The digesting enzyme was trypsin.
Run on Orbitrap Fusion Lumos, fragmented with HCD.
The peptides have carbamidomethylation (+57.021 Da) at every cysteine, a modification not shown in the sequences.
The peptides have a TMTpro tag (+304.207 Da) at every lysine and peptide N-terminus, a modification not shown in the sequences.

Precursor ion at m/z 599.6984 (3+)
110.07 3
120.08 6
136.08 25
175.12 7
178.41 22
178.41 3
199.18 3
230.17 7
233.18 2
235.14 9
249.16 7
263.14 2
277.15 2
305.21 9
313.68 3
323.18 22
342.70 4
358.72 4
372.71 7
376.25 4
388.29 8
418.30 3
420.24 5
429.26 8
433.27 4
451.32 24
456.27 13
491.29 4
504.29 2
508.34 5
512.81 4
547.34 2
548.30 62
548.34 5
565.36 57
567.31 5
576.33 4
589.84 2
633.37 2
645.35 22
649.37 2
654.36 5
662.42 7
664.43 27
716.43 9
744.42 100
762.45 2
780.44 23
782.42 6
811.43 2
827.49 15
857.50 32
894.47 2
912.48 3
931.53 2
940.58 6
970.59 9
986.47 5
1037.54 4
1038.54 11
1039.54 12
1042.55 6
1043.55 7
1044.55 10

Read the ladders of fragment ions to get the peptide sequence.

At charge 3+, a precursor m/z of 599.6984 gives a neutral mass of 1796.073 Da.

In the y series, reading runs from the C-terminus and begins at water plus a proton (19.018):
y1 451.32: +432.30 = K(+304.21)
y2 565.36: +114.04 = N
y3 664.43: +99.07 = V
y4 827.49: +163.06 = Y
y5 940.58: +113.09 = L/I
Going from the last y ion to the whole peptide (MH+): 856.50 = a stretch of undetermined residues

b ladder from the N-terminus, baseline proton = 1.007:
b1 376.25: +375.24 = A with the terminal +304.21
b2 433.27: +57.02 = G
b3 548.30: +115.03 = D
b4 645.35: +97.05 = P
b5 744.42: +99.07 = V
b6 857.50: +113.08 = L/I
b7 970.59: +113.09 = L/I

Result: AGDPVILYVNK, 1796.069 Da (calculated). The mass differences alone cannot distinguish L from I.

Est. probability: 99%
Ions assigned:
| m/z | ion |
|---|---|
| 451.32 | y1 |
| 565.36 | y2 |
| 664.43 | y3 |
| 827.49 | y4 |
| 940.58 | y5 |
| 376.25 | b1 |
| 433.27 | b2 |
| 548.30 | b3 |
| 645.35 | b4 |
| 744.42 | b5 |
| 857.50 | b6 |
| 970.59 | b7 |
| 548.34 | y2-NH3 |
| 716.43 | a5 |
| 235.14 | int. YV-CO |
| 249.16 | int. LY-CO |
| 263.14 | int. YV |
| 277.15 | int. LY |
| 136.08 | immonium Y |
| 305.21 | whole tag |
Apparently also in the isolation window: DFPFTIR [z=2] - y1 175.12, b2 567.31, y5 633.37, y6 780.44, b4 811.43, b5 912.48